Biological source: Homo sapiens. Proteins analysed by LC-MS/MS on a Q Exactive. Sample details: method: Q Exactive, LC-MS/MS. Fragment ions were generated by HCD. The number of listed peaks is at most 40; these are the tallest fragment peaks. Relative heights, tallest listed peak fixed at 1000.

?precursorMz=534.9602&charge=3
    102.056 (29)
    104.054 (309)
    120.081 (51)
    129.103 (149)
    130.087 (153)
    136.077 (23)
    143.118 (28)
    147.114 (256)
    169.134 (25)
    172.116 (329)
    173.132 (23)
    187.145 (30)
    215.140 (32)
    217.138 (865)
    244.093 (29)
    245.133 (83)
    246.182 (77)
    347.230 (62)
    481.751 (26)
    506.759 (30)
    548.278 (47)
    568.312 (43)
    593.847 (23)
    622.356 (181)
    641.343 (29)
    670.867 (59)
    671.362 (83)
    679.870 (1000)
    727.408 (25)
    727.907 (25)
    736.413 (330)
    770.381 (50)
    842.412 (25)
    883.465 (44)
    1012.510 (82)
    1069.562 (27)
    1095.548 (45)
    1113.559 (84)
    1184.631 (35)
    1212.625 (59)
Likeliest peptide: MLN[Deamidated]GAALRGEIETVK
Confidence: 0.99
Alternative assignments: -
Formula: C68H119N19O23S | Calculated monoisotopic mass: 1601.8447 Da | Precursor error: +8.8 ppm | Backbone bonds with an ion: 7 of 14 | Protein match: Leucine-rich PPR motif-containing protein, mitochondrial (LRPPRC, P42704) | Residues: 792-806
Peak assignments:
mz,ion
102.056,Imm-E
104.054,Imm-M
129.103,y1-H2O
130.087,y1-NH3
147.114,y1
217.138,a2
244.093,internal N[Deamidated]GA
245.133,b2
246.182,y2
347.230,y3
593.847,y11²⁺
622.356,y12²⁺
670.867,y13-H2O²⁺
671.362,y13-NH3²⁺
679.870,y13²⁺
727.408,y14-H2O²⁺
727.907,y14-H2O²⁺ iso1
736.413,y14²⁺